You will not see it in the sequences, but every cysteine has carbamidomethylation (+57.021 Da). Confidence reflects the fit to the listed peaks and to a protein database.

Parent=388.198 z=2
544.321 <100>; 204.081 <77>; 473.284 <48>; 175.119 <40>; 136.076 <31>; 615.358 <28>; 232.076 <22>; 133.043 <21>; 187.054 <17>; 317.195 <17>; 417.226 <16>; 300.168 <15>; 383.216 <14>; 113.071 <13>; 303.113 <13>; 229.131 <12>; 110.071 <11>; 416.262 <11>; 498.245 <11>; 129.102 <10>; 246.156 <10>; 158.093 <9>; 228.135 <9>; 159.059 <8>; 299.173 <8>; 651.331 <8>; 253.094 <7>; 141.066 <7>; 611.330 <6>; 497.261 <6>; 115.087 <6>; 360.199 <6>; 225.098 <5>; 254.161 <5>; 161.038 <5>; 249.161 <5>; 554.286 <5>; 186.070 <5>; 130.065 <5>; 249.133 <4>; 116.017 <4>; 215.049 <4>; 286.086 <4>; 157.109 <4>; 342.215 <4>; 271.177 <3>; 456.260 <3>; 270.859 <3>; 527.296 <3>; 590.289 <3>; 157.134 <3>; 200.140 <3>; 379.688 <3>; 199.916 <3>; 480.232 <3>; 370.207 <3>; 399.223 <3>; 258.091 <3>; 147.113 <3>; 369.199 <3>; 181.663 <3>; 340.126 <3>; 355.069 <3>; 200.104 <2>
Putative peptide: CAAGVAAR
Reliability: 0.99
Competing matches: nothing close
Modified residues: only the fixed ones | Formula: C30H54N12O10S | Calculated monoisotopic mass: 774.3807 Da | Matched intensity: 62% | Cleavages seen: 7 of 7 | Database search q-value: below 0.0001 | Source protein: Probable cytosol aminopeptidase (pepA, P9WHT3) | Location: 108-115 | Protein's organism: Mycobacterium tuberculosis
Fragment matches:
ion	m/z
a_1	133.04
y_1-H2O	157.11
y_1-NH3	158.09
y_1	175.12
AAG internal	200.10
a_2	204.08
AGV internal	228.14
y_2-NH3	229.13
b_2	232.08
y_2	246.16
AAGV internal	299.17
y_3-NH3	300.17
b_3	303.11
y_3	317.20
precursor-NH3++	379.69
y_4	416.26
y_5-NH3	456.26
y_5	473.28
y_6-NH3	527.30
y_6	544.32
y_7	615.36
Likely co-fragmented peptide: RPYPPGQHGR, 3+, precursor 388.87. Ions: b_2 254.16, y_3 369.20, b_3 417.23, y_4 497.26, b_5 611.33, y_6 651.33

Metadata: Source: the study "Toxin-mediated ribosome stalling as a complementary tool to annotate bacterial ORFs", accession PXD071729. Sample from Mycobacterium tuberculosis H37Rv. Proteolysis: trypsin. The instrument used was Orbitrap Eclipse.